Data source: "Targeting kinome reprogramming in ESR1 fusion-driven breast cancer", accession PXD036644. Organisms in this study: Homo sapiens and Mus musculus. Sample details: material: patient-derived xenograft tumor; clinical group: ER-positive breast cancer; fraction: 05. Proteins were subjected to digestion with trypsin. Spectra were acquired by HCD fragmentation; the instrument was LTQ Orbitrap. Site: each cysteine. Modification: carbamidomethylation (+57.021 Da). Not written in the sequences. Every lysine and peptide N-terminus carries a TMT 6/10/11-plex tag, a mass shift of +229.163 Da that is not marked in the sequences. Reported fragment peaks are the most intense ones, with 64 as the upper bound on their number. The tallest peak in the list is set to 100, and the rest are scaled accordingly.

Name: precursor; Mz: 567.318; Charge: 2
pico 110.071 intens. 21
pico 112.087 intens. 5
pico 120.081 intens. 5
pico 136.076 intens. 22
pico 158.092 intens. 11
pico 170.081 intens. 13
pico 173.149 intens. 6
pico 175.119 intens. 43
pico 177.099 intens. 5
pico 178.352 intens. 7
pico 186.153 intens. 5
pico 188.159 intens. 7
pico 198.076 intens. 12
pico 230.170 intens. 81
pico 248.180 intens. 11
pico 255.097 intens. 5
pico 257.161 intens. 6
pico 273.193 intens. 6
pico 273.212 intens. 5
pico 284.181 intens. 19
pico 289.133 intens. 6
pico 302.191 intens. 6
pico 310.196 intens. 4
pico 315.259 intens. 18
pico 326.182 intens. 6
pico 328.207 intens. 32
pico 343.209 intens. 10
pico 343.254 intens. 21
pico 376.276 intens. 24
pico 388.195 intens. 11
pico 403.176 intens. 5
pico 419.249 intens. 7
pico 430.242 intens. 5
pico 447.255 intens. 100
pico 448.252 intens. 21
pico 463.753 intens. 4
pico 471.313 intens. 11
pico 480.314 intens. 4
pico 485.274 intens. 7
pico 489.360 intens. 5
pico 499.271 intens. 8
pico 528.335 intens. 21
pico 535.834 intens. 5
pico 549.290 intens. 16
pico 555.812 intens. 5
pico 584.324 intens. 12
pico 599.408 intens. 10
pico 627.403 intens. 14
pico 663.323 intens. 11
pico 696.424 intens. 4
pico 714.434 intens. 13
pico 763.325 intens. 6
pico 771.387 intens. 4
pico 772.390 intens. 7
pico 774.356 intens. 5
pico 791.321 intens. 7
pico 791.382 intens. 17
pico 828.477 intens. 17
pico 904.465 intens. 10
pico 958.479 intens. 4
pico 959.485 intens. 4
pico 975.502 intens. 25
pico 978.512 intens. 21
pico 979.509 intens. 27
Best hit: LQGVSNMR, 99%
Modified residues: only the fixed ones
Chemical formula: C44[13C]4H85N14[15N]O14S
Monoisotopic mass: 1132.6226 Da
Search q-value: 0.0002
Peaks accounted for:
y1 175.119
y6 663.323
y7 791.382
b1 343.254
b2 471.313
b3 528.335
b4 627.403
b5 714.434
b6 828.477
y1-NH3 158.092
y2-NH3 289.133
y3-NH3 403.176
y7-NH3 774.356
b5-H2O 696.424
a1 315.259
a4 599.408
imm R-NH3 112.087
intact tag 230.170